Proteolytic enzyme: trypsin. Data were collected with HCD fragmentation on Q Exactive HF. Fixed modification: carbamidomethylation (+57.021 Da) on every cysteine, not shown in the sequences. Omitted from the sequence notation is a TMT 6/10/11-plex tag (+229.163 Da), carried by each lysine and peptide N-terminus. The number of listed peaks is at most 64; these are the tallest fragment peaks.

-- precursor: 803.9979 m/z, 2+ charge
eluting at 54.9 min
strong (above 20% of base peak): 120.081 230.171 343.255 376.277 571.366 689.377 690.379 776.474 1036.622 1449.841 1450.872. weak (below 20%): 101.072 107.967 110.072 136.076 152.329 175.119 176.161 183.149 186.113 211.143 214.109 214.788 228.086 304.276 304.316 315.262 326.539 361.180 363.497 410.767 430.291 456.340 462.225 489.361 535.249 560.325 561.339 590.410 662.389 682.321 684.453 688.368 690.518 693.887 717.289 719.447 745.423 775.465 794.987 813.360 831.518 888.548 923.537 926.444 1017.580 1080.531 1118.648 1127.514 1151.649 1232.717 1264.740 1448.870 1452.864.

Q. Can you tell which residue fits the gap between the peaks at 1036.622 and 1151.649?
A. Measured gap 115.027 versus residue mass 115.027: a match to aspartate (D).

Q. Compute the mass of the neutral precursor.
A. 1605.981 Da = 2 × (m/z − 1.00728).

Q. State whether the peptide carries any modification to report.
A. None.

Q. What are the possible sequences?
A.
1. LLDLFGETLK - almost certain, 99%

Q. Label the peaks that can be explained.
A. {"120.081": "imm. F", "230.171": "tag ion", "315.262": "a1", "343.255": "b1", "376.277": "y1", "456.340": "b2", "489.361": "y2", "571.366": "b3", "590.410": "y3", "684.453": "b4", "719.447": "y4", "776.474": "y5", "794.987": "precursor-H2O^2", "831.518": "b5", "888.548": "b6", "923.537": "y6", "1017.580": "b7", "1036.622": "y7", "1118.648": "b8", "1151.649": "y8", "1264.740": "y9"}

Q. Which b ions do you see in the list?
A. b1, b2, b3, b4, b5, b6, b7 and b8.